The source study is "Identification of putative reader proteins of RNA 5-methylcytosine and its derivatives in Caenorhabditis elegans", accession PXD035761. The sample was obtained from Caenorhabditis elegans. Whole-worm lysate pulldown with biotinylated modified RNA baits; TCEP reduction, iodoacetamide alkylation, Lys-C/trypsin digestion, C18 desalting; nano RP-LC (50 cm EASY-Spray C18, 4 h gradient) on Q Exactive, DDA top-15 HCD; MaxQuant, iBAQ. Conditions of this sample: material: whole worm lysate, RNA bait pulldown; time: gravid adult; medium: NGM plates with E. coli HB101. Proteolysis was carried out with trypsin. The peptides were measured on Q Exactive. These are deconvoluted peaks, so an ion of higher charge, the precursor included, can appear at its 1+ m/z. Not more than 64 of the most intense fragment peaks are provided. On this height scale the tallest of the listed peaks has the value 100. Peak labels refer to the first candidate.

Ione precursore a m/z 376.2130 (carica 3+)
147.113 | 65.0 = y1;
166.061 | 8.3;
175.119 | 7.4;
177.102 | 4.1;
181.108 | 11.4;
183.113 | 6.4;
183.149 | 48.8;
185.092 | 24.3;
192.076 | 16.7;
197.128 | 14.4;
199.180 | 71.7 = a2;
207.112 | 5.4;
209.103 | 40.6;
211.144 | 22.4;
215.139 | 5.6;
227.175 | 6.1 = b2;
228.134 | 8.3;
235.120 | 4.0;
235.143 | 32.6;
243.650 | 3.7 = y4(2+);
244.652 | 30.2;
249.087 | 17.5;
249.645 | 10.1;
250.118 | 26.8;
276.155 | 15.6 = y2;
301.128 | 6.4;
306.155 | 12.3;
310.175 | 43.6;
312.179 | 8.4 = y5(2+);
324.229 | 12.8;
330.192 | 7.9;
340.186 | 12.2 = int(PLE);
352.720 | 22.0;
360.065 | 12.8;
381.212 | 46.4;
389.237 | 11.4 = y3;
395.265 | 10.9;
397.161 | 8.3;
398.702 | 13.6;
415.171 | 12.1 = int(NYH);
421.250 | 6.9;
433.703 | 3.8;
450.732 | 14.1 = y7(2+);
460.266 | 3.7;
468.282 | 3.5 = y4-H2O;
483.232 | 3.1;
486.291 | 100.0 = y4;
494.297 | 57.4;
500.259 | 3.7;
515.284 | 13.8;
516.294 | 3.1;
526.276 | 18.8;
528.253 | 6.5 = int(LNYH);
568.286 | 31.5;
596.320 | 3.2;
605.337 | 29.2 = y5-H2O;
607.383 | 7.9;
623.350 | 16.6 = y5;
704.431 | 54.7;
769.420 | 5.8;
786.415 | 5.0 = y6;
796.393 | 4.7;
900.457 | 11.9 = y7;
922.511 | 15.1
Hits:
1) LLNYHPLEK | very high
PTMs: none
Monoisotopic mass: 1125.6182 Da
Matched intensity: 34%
Bonds covered: 7 of 8
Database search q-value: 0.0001
Source protein: DNA-directed RNA polymerases I, II, and III subunit RPABC5 (rpb-10, Q9GR61)
Protein positions: 59-67
Observed mass: 1125.617 Da
Order taken from the database: none